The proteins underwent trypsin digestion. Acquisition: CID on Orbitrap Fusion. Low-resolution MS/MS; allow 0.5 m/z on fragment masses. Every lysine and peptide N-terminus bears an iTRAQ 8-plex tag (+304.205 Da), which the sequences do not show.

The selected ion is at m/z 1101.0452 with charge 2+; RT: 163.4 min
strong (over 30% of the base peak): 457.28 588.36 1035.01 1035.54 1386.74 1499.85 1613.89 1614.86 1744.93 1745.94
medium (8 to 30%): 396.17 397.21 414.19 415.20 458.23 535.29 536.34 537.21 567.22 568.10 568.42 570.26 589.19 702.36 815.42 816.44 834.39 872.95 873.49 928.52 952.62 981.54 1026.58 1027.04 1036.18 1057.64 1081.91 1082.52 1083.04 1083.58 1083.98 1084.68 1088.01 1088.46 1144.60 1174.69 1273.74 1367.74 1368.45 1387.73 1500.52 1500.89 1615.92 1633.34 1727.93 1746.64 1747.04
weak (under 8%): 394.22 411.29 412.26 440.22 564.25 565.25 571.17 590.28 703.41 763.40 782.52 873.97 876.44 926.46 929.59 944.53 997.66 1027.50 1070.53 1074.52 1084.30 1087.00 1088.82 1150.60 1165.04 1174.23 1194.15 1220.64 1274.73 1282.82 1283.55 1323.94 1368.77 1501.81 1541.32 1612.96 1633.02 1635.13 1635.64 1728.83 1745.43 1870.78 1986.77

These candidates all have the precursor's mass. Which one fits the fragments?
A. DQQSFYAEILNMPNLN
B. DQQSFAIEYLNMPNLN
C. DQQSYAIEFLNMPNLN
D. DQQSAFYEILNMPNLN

Candidate D.

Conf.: near certain
Annotated peaks: b12 1744.93, y4 457.28, b10 1499.85, y5 588.36, b9 1386.74, b11 isotope 1614.86, b11 1613.89, y7 815.42, b9 isotope 1387.73, y6 702.36, b6 981.54, b8 1273.74, b7 1144.60, y8 928.52, y5 isotope 589.19, y11 1367.74, y5-H2O 570.26, y4 isotope 458.23, y9 1057.64, b12-NH3 1727.93, b5 834.39, y4-NH3 440.22, y10 1220.64, y6 isotope 703.41, b8 isotope 1274.73, y8 isotope 929.59, b12-NH3 isotope 1728.83, b4 763.40